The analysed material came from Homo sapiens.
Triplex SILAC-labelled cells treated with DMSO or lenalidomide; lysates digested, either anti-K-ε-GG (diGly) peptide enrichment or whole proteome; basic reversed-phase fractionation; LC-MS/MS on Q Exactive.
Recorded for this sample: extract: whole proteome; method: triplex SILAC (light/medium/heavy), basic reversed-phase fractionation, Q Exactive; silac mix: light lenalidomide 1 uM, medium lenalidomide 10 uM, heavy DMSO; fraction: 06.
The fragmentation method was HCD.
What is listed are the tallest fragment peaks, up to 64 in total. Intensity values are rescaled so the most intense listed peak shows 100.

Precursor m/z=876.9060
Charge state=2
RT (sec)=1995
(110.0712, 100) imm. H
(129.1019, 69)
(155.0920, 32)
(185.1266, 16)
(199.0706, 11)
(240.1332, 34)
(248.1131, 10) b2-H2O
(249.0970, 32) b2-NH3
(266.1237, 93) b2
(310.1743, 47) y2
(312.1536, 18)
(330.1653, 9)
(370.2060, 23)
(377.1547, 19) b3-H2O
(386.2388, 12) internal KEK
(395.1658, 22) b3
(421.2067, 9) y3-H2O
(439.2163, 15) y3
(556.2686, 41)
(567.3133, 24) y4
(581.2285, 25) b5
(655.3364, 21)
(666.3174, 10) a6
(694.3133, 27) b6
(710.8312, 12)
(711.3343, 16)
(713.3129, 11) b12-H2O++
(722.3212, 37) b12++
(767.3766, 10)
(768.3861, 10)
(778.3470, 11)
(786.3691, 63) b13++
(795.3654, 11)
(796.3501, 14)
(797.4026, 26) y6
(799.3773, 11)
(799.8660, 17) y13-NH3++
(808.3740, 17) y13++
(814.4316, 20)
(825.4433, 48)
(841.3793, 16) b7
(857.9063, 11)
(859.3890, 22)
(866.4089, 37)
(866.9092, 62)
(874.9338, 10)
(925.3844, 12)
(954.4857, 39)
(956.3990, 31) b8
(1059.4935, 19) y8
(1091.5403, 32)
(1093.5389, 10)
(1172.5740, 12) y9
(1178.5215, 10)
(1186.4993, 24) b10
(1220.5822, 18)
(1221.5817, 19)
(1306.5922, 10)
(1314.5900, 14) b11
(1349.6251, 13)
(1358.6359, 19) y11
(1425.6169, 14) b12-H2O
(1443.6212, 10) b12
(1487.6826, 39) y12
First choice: HQEGEIFDTEKEKY, probability 0.99
Error: -1.6 ppm
Bond coverage: 11 of 13
Protein's organism: Homo sapiens
Neutral mass: 1751.797 Da